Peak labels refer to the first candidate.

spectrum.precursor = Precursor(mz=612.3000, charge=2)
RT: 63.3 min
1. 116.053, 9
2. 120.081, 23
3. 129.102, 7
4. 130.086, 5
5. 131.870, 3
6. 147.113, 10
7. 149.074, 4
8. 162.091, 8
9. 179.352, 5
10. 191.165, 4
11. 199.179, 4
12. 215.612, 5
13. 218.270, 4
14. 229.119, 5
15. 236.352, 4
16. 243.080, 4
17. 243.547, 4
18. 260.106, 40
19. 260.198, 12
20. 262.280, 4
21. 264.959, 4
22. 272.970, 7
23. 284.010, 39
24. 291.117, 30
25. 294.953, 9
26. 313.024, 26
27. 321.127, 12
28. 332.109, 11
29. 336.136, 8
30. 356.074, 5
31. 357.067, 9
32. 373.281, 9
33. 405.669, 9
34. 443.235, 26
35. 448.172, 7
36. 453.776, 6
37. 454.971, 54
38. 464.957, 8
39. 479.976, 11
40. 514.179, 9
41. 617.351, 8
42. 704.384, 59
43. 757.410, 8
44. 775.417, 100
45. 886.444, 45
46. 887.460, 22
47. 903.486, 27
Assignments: 120.081 [immonium F] | 129.102 [y1-18] | 130.086 [y1-17] | 147.113 [y1] | 162.091 [a1] | 229.119 [internal DL] | 260.106 [internal MQ] | 260.198 [y2] | 321.127 [b2] | 332.109 [internal SED] | 373.281 [y3] | 443.235 [y8-18^2] | 617.351 [y5] | 704.384 [y6] | 757.410 [y7-18] | 775.417 [y7] | 886.444 [y8-17] | 903.486 [y8]
Top hit: [+42.0106]-FMQASEDLLK, probability 99%
Modified residues: acetylation on the N-terminus | Chemical formula: C54H86N12O18S | Theoretical neutral mass: 1222.5904 Da | Precursor error: -4.0 ppm | Precursor neutral mass: 1222.585 Da | Residues the ladder does not order: F1-M2, E6-D7

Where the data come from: Sampled organism(s): Homo sapiens. Proteins were proteolysed with trypsin. Ions fragmented via HCD.